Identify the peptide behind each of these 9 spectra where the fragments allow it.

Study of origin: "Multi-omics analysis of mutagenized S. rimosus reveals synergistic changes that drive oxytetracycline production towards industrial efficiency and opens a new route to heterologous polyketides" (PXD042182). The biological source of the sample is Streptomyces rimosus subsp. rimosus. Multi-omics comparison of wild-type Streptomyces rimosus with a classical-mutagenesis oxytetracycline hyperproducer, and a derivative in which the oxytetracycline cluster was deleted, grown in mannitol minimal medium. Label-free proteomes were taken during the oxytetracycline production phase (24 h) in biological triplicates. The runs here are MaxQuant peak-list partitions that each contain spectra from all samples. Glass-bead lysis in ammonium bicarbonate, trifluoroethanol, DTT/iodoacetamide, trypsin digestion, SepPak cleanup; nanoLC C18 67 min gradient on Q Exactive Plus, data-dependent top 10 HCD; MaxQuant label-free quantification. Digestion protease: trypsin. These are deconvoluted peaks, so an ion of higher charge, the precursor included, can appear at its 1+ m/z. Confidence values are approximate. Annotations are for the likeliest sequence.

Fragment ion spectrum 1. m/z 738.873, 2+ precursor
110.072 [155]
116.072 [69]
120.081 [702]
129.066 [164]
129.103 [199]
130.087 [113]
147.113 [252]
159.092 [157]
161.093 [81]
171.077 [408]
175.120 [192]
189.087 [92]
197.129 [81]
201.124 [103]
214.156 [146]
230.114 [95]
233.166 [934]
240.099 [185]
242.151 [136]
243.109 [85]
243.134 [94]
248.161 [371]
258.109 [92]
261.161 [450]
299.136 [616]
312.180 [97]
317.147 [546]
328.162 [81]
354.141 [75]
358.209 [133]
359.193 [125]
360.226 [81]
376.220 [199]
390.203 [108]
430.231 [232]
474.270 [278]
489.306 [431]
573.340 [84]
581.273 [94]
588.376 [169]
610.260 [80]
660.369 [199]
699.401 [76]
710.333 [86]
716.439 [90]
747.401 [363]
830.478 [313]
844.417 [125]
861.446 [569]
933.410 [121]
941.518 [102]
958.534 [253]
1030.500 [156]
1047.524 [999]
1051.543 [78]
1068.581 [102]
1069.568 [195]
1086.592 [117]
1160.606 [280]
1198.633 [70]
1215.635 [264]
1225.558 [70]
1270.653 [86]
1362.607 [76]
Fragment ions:
y1-H2O 129.10
y1-NH3 130.09
y1 147.11
immonium W 159.09
a2 161.09
b2-H2O 171.08
b2 189.09
internal QI-CO 214.16
internal TQ 230.11
internal QI 242.15
b3-H2O 299.14
b3 317.15
internal VNN 328.16
y3 360.23
b4 430.23
y4 474.27
y5 573.34
y6 660.37
y7 747.40
y8-NH3 844.42
y8 861.45
y9-NH3 1030.50
y9 1047.52
y10 1160.61
y11-H2O 1270.65
Putative peptide: STQIWNSSVNNVK (prob. 99%)

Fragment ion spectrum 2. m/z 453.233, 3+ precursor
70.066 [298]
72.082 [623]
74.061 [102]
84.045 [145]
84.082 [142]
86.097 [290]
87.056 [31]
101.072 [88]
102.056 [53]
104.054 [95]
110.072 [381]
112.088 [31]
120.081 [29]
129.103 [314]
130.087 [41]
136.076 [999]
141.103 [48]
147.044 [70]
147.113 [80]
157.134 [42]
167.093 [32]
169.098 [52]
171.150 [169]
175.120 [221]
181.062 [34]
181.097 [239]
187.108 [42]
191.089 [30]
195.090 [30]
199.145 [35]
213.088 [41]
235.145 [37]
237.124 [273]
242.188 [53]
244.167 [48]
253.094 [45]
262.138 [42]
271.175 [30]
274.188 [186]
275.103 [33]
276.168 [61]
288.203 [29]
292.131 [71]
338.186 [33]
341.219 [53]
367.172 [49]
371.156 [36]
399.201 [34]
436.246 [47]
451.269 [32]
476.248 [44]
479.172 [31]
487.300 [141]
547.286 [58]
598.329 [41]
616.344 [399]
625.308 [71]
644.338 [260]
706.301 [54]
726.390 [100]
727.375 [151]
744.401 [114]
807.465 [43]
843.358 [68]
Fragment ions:
immonium V 72.08
y1++ 74.06
immonium Q-NH3 84.05
immonium K-NH3 84.08
immonium L/I 86.10
immonium N 87.06
immonium Q 101.07
immonium H 110.07
y1-H2O 129.10
y1-NH3 130.09
immonium Y 136.08
y1 147.11
a2 235.15
y2 262.14
internal GVAI 341.22
y3 399.20
Putative peptide: VYNNQGVAIHDK (prob. 90%)

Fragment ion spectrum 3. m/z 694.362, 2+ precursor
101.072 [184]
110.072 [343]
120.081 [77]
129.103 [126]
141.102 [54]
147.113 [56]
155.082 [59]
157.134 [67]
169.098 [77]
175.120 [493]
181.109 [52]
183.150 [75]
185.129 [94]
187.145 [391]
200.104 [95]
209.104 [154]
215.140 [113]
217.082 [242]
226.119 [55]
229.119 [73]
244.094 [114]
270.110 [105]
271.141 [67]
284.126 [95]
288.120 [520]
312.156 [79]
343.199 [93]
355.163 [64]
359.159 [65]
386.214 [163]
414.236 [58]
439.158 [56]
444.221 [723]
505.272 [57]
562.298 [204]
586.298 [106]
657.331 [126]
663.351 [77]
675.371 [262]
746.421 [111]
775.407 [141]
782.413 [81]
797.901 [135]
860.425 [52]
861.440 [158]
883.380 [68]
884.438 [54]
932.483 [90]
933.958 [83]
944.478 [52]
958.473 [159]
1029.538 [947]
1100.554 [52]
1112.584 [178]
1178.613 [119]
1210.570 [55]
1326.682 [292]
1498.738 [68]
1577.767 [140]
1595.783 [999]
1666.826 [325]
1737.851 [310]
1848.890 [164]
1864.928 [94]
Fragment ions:
a2 157.13
y1 175.12
b2 185.13
y6 775.41
b8 884.44
Putative peptide: LAELADRDESLR (prob. 90%)

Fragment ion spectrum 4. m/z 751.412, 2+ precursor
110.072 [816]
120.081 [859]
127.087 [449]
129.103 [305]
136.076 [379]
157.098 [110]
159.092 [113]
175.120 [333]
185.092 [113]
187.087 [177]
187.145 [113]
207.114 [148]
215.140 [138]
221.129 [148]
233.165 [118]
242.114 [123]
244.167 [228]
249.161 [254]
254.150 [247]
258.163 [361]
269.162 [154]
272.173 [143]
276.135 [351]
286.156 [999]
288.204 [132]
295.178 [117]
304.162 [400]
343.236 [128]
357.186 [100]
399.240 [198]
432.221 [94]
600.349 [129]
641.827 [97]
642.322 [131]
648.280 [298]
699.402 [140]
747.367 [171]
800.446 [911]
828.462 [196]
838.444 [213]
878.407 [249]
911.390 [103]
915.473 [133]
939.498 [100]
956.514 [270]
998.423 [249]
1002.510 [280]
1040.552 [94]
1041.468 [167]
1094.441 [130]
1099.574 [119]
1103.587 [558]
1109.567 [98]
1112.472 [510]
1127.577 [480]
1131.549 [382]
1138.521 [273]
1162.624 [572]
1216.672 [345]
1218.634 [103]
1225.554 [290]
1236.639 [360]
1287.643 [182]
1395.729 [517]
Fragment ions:
immonium F 120.08
y1-H2O 129.10
immonium W 159.09
y2 244.17
a2 258.16
b2 286.16
internal NNK 357.19
b3 399.24
y5 600.35
y7 828.46
y8-NH3 939.50
y8 956.51
y9 1103.59
y10 1216.67
Putative peptide: VWLFQEVNNKPK (prob. 99%)

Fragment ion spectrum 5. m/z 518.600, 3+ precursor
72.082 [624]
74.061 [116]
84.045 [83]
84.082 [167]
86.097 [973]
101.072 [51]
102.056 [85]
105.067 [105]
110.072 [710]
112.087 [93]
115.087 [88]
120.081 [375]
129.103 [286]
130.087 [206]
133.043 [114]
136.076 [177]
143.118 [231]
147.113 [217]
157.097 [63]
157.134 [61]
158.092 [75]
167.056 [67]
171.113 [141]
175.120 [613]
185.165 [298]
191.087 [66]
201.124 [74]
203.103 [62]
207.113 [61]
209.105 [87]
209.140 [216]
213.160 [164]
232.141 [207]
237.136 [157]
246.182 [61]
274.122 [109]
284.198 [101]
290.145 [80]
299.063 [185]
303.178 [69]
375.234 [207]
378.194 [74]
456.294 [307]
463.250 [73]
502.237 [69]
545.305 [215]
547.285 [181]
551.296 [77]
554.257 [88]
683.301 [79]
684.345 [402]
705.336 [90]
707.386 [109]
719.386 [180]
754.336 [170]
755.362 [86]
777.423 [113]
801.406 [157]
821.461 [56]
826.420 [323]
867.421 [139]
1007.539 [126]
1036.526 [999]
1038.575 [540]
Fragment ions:
immonium V 72.08
immonium E-H2O 84.05
immonium E 102.06
immonium R-NH3 112.09
immonium C(cam) 133.04
y1-NH3 158.09
y1 175.12
b2-NH3 237.14
y2 290.15
y5 545.31
b5 551.30
y6 705.34
b7 707.39
Putative peptide: RPPAEVGAAC(cam)GVVDR (prob. 90%)

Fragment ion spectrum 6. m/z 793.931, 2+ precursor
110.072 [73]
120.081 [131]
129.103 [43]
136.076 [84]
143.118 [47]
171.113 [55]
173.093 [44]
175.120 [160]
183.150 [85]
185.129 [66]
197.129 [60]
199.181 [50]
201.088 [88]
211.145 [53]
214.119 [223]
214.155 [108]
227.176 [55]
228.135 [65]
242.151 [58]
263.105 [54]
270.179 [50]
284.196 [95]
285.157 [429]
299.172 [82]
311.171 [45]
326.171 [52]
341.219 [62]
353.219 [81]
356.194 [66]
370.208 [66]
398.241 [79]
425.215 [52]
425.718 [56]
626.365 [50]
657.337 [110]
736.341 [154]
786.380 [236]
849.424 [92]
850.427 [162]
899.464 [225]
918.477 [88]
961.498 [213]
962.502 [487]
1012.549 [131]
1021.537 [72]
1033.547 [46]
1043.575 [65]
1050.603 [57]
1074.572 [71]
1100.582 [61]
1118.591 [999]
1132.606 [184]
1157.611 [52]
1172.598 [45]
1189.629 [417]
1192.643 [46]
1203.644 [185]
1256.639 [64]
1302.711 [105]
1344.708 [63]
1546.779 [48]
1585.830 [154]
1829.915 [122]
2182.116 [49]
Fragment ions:
y1 175.12
b2 214.12
b3 285.16
internal NAI 299.17
internal AIAP 353.22
internal NAIA 370.21
b4 398.24
y9 1021.54
y10-H2O 1100.58
y10 1118.59
y11-NH3 1172.60
y11 1189.63
y12 1302.71
Putative peptide: VNAIAPGTTLTEMLR (prob. 90%)

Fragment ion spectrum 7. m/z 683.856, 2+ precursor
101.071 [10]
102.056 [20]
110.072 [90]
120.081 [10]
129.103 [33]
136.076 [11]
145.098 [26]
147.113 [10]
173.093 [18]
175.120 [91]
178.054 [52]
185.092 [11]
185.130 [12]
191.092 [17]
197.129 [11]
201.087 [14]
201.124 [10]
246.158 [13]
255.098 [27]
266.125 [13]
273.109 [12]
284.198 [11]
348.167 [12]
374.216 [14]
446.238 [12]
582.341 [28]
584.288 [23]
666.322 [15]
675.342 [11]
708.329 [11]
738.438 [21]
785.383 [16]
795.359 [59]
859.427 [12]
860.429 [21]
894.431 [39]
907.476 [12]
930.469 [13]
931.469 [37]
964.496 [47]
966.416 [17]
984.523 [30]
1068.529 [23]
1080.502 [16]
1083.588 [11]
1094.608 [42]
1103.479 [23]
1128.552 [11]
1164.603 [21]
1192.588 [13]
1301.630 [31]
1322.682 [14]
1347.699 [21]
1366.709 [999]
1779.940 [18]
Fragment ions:
immonium E 102.06
y1 175.12
b2-H2O 255.10
b2 273.11
y6 582.34
parent-NH3++ 675.34
y7 738.44
b7 785.38
y9-NH3 907.48
y10-NH3 964.50
y11 1094.61
a12 1164.60
b12 1192.59
parent 1366.71
Putative peptide: (ac)-TELGGERPGGPVR (prob. 90%)

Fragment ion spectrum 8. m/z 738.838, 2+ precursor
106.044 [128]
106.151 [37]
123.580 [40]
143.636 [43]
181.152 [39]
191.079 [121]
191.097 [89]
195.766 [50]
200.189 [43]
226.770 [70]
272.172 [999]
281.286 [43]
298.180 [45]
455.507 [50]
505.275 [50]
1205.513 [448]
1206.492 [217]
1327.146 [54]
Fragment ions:
y2 272.17
b12 1205.51
Putative peptide: QSSGETAGSERDPR (prob. 60%)

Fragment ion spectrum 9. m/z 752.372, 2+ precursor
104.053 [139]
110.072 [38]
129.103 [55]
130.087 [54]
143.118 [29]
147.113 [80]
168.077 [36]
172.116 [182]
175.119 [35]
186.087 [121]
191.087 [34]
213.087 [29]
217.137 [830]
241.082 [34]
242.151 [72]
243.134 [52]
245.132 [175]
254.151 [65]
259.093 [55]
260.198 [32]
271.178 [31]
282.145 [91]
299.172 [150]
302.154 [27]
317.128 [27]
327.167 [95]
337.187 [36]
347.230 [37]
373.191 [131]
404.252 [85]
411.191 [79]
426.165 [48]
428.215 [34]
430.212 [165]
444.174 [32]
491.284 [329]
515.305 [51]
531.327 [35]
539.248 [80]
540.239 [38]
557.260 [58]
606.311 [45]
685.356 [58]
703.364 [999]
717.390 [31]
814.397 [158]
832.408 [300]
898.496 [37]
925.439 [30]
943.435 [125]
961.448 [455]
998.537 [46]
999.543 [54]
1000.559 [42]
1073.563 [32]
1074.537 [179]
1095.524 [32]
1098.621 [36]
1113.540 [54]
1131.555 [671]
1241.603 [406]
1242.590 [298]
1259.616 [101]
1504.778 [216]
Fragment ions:
immonium M 104.05
y1-H2O 129.10
y1-NH3 130.09
y1 147.11
internal QG 186.09
internal PD 213.09
a2 217.14
internal EE-H2O 241.08
internal IQ 242.15
internal LE 243.13
b2 245.13
internal EE 259.09
y2 260.20
internal IQG 299.17
y3 347.23
b3 373.19
y4 404.25
internal QGLE 428.22
b4 430.21
internal PDSGS 444.17
y5 491.28
internal PDSGSI 557.26
y6 606.31
y7-H2O 685.36
y7 703.36
y8-H2O 814.40
y8 832.41
y9-H2O 943.44
y9 961.45
y10 1074.54
y11-H2O 1113.54
y11 1131.56
y12-H2O 1241.60
y12-NH3 1242.59
y12 1259.62
Putative peptide: MIQGLEEPDSGSIK (prob. 99%)